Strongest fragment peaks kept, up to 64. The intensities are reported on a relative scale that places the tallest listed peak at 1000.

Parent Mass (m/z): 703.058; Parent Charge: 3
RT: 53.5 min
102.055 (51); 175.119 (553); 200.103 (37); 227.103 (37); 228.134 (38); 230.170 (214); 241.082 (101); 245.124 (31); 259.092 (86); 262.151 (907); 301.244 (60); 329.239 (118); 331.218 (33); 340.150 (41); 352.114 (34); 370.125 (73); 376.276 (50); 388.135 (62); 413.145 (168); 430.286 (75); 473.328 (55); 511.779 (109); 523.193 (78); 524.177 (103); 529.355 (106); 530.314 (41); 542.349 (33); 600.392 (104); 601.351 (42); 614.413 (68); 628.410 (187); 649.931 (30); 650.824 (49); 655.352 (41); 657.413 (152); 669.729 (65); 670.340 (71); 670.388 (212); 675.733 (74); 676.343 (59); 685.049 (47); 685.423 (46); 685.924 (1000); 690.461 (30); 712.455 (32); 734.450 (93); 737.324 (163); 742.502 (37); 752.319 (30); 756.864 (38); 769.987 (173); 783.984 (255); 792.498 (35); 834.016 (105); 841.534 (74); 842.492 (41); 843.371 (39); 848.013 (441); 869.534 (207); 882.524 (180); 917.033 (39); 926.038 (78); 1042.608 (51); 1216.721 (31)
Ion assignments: 175.119 y1 +R; 262.151 y2 +S; 413.145 y3 +C(+47.98); 737.324 y6 +PVQ; 329.239 b1 +(+229.16)-V; 430.286 b2 +T; 529.355 b3 +V; 600.392 b4 +A; 657.413 b5 +G; 841.534 b7 +LA; 628.410 b9^2+ +GK(+229.16); 685.924 b10^2+ +D; 734.450 b11^2+ +P; 783.984 b12^2+ +V; 848.013 b13^2+ +Q; 245.124 y2-NH3; 523.193 y4-H2O; 524.177 y4-NH3; 301.244 a1; 228.134 int. VQ; 530.314 int. GK(+229.16)D; 601.351 int. AGK(+229.16)D; 230.170 cleaved tag
Possible identities:
1) (+229.16)-VTVAGLAGK(+229.16)DPVQC(+47.98)SR: 90%
Modified residues: a TMT 6/10/11-plex tag on the N-terminus, a TMT 6/10/11-plex tag on K9 and trioxidation on C14
Elemental formula: C83[13C]8H157N23[15N]2O29S
Theoretical neutral mass: 2106.1509 Da
Share of listed intensity explained: 65%
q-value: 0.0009
Taxon: Mus musculus
Measured neutral mass: 2106.152 Da
Order not fixed by the main ion series: L6-A7, G8-K9

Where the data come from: The sample was prepared from Mus musculus. The sample: strain: C57BL/6J; material: quadriceps muscle; extract: TiO2 phosphopeptide enrichment (acetyl-lysine flow-through); sex: male; mixed groups: young, aged, aged + Corylin, pooled reference. The peptides come from proteins digested with trypsin. Instrument = Orbitrap Fusion Lumos.